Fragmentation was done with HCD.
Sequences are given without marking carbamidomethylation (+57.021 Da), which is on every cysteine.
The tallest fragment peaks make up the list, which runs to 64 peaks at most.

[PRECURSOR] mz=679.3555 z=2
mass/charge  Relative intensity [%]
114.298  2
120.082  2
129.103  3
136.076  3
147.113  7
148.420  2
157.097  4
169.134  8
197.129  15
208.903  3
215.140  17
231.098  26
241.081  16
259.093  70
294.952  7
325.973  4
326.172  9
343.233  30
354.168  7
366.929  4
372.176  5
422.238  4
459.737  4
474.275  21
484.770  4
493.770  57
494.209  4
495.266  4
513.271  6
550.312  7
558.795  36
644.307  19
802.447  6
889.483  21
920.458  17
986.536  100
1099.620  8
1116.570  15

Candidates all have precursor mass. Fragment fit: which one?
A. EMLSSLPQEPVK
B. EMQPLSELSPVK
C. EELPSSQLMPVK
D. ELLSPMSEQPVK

The peptide is EELPSSQLMPVK (C). Compare the matched b and y ions: 2 for A, 2 for B, 11 for C and 2 for D.

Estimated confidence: 99%
Peak labels: 147.113 (y1), 343.233 (y3), 474.275 (y4), 802.447 (y7), 889.483 (y8), 986.536 (y9), 493.770 (y9²⁺), 1099.620 (y10), 550.312 (y10²⁺), 259.093 (b2), 372.176 (b3), 129.103 (y1-H2O), 484.770 (y9-H2O²⁺), 241.081 (b2-H2O), 354.168 (b3-H2O), 231.098 (a2), 169.134 (internal-PV-CO), 197.129 (internal-PV), 644.307 (internal-PSSQLM)